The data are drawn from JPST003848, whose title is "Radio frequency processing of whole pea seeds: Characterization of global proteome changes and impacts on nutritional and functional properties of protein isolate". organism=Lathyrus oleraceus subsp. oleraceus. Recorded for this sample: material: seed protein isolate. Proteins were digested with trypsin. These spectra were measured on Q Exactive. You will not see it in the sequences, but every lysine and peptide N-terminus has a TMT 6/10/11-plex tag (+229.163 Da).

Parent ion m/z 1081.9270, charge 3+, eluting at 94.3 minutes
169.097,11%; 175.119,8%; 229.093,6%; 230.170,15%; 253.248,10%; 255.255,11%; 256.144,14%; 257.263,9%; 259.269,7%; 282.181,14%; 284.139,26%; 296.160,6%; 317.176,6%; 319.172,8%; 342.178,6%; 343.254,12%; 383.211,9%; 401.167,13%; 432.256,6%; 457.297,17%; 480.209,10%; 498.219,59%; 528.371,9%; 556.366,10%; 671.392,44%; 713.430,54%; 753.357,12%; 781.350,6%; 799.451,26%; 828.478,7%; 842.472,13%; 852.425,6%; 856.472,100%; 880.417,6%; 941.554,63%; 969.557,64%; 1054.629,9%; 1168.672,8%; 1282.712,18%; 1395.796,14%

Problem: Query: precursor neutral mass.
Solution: Result 3242.759 Da; calc: (m/z − 1.00728) × 3.

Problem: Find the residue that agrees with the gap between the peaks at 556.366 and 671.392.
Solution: A gap of 115.026 fits aspartate (D), residue mass 115.027.

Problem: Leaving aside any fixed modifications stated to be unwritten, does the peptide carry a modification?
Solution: No, none to report.

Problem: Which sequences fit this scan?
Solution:
1. LNVDQGIPPTSDPWVINNIVEPALLSGR	99%

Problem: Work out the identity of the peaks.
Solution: 169.097 [int PA], 175.119 [y1], 229.093 [int NN], 230.170 [cleaved tag], 256.144 [int PW-28], 282.181 [int PAL], 284.139 [int PW], 296.160 [int PPT], 319.172 [y3], 342.178 [int INN], 343.254 [b1], 401.167 [int PTSD], 432.256 [y4], 457.297 [b2], 498.219 [int PPTSD], 528.371 [a3], 556.366 [b3], 671.392 [b4], 713.430 [y7], 799.451 [b5], 828.478 [a6], 842.472 [y8], 856.472 [b6], 969.557 [b7], 1054.629 [y10], 1168.672 [y11], 1282.712 [y12], 1395.796 [y13]